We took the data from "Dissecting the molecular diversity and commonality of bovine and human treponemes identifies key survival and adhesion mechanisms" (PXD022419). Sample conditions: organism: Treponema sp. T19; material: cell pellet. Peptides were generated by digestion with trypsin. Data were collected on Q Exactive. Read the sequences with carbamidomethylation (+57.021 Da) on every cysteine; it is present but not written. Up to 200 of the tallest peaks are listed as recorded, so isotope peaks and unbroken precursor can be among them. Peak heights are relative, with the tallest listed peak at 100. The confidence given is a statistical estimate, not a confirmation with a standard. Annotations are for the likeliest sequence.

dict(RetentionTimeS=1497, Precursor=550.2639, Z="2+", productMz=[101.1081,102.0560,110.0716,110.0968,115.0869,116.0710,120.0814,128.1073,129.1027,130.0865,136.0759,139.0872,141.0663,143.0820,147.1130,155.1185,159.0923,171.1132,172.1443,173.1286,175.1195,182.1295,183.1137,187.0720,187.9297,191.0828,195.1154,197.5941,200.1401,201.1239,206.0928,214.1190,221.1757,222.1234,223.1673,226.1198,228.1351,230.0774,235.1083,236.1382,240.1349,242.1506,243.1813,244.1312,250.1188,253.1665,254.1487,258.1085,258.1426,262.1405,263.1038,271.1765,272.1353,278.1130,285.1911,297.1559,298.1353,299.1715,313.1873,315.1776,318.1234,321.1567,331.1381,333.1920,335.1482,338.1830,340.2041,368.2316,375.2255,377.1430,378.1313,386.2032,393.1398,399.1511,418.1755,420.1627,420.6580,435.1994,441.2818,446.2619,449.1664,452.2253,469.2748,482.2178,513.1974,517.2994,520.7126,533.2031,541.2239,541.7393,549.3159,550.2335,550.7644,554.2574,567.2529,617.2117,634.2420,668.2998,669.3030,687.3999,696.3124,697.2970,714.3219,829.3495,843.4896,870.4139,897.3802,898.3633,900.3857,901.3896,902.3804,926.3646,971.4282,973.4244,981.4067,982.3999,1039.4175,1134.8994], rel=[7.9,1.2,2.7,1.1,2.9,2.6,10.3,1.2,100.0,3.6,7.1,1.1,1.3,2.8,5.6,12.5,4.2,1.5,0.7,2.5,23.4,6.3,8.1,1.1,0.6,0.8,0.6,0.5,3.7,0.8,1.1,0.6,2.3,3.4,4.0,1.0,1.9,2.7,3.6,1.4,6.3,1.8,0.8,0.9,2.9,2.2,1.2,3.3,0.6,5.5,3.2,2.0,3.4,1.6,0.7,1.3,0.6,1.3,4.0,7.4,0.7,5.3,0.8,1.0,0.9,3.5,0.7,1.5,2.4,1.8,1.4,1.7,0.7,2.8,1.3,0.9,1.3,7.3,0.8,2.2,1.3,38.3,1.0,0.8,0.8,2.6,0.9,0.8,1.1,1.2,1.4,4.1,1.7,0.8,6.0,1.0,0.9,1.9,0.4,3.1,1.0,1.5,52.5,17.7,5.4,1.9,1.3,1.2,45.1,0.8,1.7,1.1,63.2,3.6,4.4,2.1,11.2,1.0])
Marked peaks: 175.1195 = y1 +R | 338.1830 = y2 +Y | 452.2253 = y3 +N | 567.2529 = y4 +D | 714.3219 = y5 +F | 829.3495 = y6 +D | 900.3857 = y7 +A | 971.4282 = y8 +A | 200.1401 = b2 +KA | 271.1765 = b3 +A | 386.2032 = b4 +D | 321.1567 = y2-NH3 | 435.1994 = y3-NH3 | 696.3124 = y5-H2O | 697.2970 = y5-NH3 | 182.1295 = b2-H2O | 183.1137 = b2-NH3 | 253.1665 = b3-H2O | 254.1487 = b3-NH3 | 101.1081 = a1 | 172.1443 = a2 | 243.1813 = a3 | 115.0869 = internal AA-CO | 143.0820 = internal AA | 187.0720 = internal AD | 230.0774 = internal DN | 235.1083 = internal DF-CO | 250.1188 = internal NY-CO | 258.1085 = internal AAD | 263.1038 = internal DF | 278.1130 = internal NY | 377.1430 = internal FDN | 378.1313 = internal DFD | 393.1398 = internal DNY | 449.1664 = internal ADFD | 120.0814 = immonium F | 136.0759 = immonium Y | 901.3896 = y7 isotope
ID: KAADFDNYR
ID confidence: 99%
Modifications: none
Precursor neutral mass: 1098.513 Da
Likely interfering peptide: EKGVAVAAIDK (2+), giving 147.1130 = y1 | 262.1405 = y2 | 375.2255 = y3 | 446.2619 = y4 | 517.2994 = y5 | 687.3999 = y7 | 843.4896 = y9